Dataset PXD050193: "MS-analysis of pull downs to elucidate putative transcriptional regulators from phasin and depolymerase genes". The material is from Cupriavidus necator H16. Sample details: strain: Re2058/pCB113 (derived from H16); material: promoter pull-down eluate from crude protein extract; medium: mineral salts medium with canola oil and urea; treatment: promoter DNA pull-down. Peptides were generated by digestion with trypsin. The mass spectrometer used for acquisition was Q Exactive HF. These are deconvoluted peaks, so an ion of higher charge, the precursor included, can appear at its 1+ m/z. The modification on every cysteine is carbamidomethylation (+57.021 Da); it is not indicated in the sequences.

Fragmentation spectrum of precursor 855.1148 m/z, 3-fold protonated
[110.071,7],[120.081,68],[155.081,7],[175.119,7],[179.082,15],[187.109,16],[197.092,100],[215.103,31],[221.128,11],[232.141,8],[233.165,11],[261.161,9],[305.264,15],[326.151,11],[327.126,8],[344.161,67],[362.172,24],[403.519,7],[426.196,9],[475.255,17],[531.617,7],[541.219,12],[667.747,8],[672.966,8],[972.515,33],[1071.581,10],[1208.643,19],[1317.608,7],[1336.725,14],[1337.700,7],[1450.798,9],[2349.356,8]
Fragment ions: 175.12 y1 +R, 232.14 y2 +G, 972.52 y9, 1071.58 y10 +V, 1208.64 y11 +H, 1336.73 y12 +Q, 215.10 b2 +[+42.0106]-AT, 362.17 b3 +F, 475.26 b4 +I, 197.09 b2-H2O, 344.16 b3-H2O, 187.11 a2, 233.17 internal FI-CO, 261.16 internal FI, 426.20 internal PDNV, 110.07 immonium H, 120.08 immonium F
First choice: [+42.0106]-ATFIVDPDNVIQHVSVNNLNVGR
Confidence: 40%
Lower-ranked matches: something else [60%]
Precursor neutral mass: 2562.323 Da